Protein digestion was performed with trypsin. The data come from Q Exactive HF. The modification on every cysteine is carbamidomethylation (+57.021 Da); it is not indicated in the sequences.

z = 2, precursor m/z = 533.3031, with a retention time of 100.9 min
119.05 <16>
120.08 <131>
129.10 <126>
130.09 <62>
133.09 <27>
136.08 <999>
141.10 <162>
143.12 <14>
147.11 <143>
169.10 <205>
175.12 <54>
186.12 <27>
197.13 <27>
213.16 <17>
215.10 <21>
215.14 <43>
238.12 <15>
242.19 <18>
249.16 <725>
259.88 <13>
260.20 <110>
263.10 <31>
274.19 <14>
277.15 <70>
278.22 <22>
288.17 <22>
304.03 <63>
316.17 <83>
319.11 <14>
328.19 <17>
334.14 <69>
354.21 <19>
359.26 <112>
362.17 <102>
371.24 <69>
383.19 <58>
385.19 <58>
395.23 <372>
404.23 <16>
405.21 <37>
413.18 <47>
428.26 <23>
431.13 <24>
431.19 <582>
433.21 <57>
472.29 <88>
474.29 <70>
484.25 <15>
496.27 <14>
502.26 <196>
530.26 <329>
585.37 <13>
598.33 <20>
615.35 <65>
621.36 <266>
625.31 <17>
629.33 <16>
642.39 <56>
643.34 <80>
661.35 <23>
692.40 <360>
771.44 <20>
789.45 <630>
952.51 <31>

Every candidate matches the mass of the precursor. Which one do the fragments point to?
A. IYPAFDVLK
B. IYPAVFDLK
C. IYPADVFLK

Result: A, IYPAFDVLK.

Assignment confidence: 99%
Peak annotations: 120.08 [immonium F] | 129.10 [y1-H2O] | 130.09 [y1-NH3] | 136.08 [immonium Y] | 141.10 [internal PA-CO] | 147.11 [y1] | 169.10 [internal PA] | 213.16 [internal VL] | 215.10 [internal DV] | 242.19 [y2-H2O] | 249.16 [a2] | 260.20 [y2] | 263.10 [internal FD] | 277.15 [b2] | 316.17 [internal PAF] | 334.14 [internal AFD] | 359.26 [y3] | 362.17 [internal FDV] | 395.23 [y7²⁺] | 431.19 [internal PAFD] | 433.21 [internal AFDV] | 474.29 [y4] | 530.26 [internal PAFDV] | 621.36 [y5] | 643.34 [internal PAFDVL] | 692.40 [y6] | 771.44 [y7-H2O] | 789.45 [y7] | 952.51 [y8]